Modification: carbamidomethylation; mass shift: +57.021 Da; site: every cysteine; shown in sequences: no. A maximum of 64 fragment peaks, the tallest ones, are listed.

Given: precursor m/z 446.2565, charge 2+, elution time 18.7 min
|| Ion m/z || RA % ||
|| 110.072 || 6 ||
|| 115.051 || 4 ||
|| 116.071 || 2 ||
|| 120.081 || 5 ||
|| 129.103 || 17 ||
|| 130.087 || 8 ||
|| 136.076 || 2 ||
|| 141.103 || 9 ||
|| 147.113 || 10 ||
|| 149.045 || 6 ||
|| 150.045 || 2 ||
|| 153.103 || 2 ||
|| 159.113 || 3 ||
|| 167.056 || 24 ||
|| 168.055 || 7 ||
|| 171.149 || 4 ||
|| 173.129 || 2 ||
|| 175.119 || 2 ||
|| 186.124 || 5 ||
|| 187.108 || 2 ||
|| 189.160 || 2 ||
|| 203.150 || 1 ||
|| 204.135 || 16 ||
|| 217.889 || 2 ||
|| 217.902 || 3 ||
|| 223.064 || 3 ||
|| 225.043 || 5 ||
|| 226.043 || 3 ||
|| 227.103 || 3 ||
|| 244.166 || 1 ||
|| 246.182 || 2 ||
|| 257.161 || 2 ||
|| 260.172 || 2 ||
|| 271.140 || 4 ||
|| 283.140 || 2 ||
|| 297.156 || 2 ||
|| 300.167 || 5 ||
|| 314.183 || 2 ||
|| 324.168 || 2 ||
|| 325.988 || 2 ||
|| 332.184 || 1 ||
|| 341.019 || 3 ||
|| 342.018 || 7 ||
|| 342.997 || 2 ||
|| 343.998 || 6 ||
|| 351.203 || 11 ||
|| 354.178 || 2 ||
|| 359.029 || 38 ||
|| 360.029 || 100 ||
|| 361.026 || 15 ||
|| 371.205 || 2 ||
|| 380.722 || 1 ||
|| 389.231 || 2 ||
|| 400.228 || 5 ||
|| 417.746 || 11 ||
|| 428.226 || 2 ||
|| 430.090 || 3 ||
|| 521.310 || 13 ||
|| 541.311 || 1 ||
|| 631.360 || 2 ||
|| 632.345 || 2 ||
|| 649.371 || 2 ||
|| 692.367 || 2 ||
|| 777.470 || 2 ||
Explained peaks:
* 147.113 = y1
* 204.135 = y2
* 351.203 = y3
* 521.310 = y5
* 649.371 = y6
* 371.205 = b2
* 428.226 = b3
* 541.311 = b4
* 129.103 = y1-18
* 130.087 = y1-17
* 186.124 = y2-18
* 187.108 = y2-17
* 632.345 = y6-17
* 354.178 = b2-17
* 400.228 = a3
* 120.081 = imm(F)
Top candidate: K(gg)QGIFGK - 99%
Modified residues: a diglycine remnant of ubiquitin on K1; Share of listed intensity explained: 25%; Backbone bonds with an ion: 6 of 6; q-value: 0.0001; Source protein: Echinoderm microtubule-associated protein-like 4 (EML4, Q9HC35); Protein positions: 446-452; Species: Homo sapiens; Observed mass: 890.498 Da

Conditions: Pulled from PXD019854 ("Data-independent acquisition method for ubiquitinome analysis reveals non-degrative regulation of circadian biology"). Species sampled: Homo sapiens. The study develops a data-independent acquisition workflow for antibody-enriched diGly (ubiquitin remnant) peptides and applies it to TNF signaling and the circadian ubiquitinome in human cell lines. Digestion: trypsin. Acquisition details: instrument Q Exactive, fragmentation HCD.